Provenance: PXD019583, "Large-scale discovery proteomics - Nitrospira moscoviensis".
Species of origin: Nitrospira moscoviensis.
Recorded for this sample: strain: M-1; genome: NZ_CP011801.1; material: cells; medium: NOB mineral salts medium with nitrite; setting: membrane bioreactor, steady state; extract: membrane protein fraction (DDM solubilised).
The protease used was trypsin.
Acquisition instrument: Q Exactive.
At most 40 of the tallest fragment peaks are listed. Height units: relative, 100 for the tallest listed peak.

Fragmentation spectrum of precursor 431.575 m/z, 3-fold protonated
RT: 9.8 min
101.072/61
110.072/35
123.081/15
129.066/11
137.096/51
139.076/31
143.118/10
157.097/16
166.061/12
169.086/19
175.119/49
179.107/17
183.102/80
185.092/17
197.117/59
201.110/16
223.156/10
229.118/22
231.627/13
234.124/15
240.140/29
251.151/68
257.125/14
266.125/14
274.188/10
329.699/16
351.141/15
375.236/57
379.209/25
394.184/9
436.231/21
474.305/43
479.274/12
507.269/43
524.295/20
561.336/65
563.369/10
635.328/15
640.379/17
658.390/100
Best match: LHQGAQPSVTVR - 99%
Modifications: none
Molecular formula: C55H93N19O17
Explained intensity: 63%
Source protein: Small ribosomal subunit protein bS16 (rpsP, A0A0K2GGK0)
Protein positions: 60-71
Interpreted peaks:
* 101.072 = immonium Q
* 110.072 = immonium H
* 129.066 = GA internal
* 157.097 = PS-CO internal
* 175.119 = y1
* 185.092 = PS internal
* 223.156 = a2
* 251.151 = b2
* 257.125 = QGA internal
* 266.125 = HQ internal
* 274.188 = y2
* 329.699 = y6++
* 375.236 = y3
* 379.209 = b3
* 394.184 = HQGA internal
* 436.231 = b4
* 474.305 = y4
* 479.274 = a5
* 507.269 = b5
* 561.336 = y5
* 635.328 = b6
* 640.379 = y6-H2O
* 658.390 = y6